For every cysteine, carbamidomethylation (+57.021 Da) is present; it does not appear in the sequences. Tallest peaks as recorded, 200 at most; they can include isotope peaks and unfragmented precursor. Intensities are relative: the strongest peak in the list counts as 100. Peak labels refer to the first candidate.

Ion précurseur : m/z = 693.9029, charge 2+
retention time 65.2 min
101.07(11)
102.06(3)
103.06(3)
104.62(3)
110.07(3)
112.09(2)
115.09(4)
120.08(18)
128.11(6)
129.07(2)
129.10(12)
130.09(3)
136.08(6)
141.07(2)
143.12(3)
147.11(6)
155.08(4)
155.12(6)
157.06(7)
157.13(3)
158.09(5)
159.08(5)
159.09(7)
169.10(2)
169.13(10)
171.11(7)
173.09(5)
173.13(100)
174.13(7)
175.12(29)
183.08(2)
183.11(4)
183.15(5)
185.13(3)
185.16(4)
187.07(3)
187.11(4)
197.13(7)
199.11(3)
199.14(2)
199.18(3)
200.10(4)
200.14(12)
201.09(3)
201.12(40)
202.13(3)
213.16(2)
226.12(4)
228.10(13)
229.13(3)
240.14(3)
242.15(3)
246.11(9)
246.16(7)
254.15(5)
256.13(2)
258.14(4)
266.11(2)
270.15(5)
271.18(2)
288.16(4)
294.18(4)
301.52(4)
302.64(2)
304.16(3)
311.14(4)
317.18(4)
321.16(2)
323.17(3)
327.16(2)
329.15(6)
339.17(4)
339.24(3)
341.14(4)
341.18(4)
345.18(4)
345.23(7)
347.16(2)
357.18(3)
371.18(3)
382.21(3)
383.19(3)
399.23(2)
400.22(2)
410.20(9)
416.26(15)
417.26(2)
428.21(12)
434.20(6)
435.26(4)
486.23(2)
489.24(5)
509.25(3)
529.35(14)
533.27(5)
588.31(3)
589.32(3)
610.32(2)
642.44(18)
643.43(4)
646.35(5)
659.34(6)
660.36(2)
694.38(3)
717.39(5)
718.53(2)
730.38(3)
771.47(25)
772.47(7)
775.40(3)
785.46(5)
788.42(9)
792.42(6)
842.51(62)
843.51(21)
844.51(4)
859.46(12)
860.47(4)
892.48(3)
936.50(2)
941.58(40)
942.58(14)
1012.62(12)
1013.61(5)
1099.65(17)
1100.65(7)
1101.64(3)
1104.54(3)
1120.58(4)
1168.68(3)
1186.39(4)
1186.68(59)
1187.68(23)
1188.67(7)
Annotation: 175.12 y(1), 246.16 y(2), 345.23 y(3), 416.26 y(4), 529.35 y(5), 642.44 y(6), 771.47 y(7), 842.51 y(8), 941.58 y(9), 1012.62 y(10), 1099.65 y(11), 1186.68 y(12), 201.12 b(2), 288.16 b(3), 158.09 y(1)-NH3, 229.13 y(2)-NH3, 1168.68 y(12)-H2O, 183.11 b(2)-H2O, 270.15 b(3)-H2O, 357.18 b(4)-H2O, 428.21 b(5)-H2O, 173.13 a(2), 141.07 internal-SA-H2O, 143.12 internal-AV-CO, 157.13 internal-LA-CO, 159.08 internal-SA, 169.10 internal-VS-H2O, 171.11 internal-AV, 173.09 internal-AE-CO, 183.08 internal-AE-H2O, 185.13 internal-LA, 187.11 internal-VS, 201.09 internal-AE, 228.10 internal-SSA-H2O, 240.14 internal-SAV-H2O, 242.15 internal-AVA, 246.11 internal-SSA, 258.14 internal-SAV, 345.18 internal-VSSA, 102.06 imm. E, 112.09 imm. R-NH3, 174.13 a(2) isotope, 202.13 b(2) isotope, 417.26 y(4) isotope, 772.47 y(7) isotope, 843.51 y(8) isotope, 844.51 y(8) 2nd isotope, 942.58 y(9) isotope, 1100.65 y(11) isotope, 1101.64 y(11) 2nd isotope, 1187.68 y(12) isotope, 1188.67 y(12) 2nd isotope
Best match: TVSSAVAELLAVAR (0.99)
Mods: none
Cleavages seen: 12 of 13
Measured neutral mass: 1385.791 Da
Order not fixed by the main ion series: T1-V2

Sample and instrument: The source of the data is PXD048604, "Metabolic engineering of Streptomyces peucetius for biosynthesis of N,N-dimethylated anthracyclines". Organism: Streptomyces peucetius subsp. caesius. Protease: trypsin. Which instrument and fragmentation? Q Exactive HF and HCD.